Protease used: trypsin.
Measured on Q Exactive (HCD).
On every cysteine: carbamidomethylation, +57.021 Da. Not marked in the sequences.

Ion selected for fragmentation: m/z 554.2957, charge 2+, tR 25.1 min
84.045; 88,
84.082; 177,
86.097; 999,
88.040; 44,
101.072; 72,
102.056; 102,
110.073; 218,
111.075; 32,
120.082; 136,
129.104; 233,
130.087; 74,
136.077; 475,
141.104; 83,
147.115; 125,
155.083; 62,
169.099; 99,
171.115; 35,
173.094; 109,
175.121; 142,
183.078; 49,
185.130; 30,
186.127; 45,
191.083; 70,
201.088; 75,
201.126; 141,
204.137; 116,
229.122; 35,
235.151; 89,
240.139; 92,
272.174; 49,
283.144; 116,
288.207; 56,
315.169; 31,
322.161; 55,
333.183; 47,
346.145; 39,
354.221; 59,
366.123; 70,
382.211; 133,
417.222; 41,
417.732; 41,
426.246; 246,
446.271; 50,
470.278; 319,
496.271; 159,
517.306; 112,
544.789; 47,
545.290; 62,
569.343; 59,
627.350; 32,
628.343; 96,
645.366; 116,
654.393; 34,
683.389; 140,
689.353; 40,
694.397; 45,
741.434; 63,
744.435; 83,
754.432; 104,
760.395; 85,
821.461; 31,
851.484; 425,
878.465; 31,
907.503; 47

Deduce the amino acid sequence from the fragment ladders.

The neutral mass calculated from the precursor m/z 554.2957 and charge 2+ is 1106.577 Da.

y series, read from the C-terminus, starting from water plus a proton (19.018):
y1 147.115: +128.097 = K
y2 204.137: +57.022 = G
y3 333.183: +129.046 = E
y4 446.271: +113.088 = L/I
y5 517.306: +71.035 = A
y6 645.366: +128.060 = Q
y7 744.435: +99.069 = V
y8 907.503: +163.068 = Y
The whole peptide (MH+) lies 200.08 above the last y ion, matching a gap that could be A + E

Partial sequence: <gap 200.08>YVQALEGK. L is written for L/I.

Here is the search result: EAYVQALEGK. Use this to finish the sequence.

EA weighs 200.080, for the gap of 200.08.
The whole peptide comes to 1106.561 Da, against 1106.577 measured.

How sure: 0.99
Fragment assignments:
86.097	Imm-L/I
136.077	Imm-Y
129.104	y1-H2O
84.082	Imm-K-NH3
147.115	y1
204.137	y2
645.366	y6
517.306	y5
173.094	a2
102.056	a1
628.343	y6-NH3
84.045	Imm-E-H2O
744.435	y7
201.088	b2
130.087	y1-NH3
101.072	Imm-Q
545.290	precursor-H2O²⁺
446.271	y4
183.078	b2-H2O
907.503	y8
333.183	y3
186.127	y2-H2O
346.145	b3-H2O
627.350	y6-H2O
315.169	y3-H2O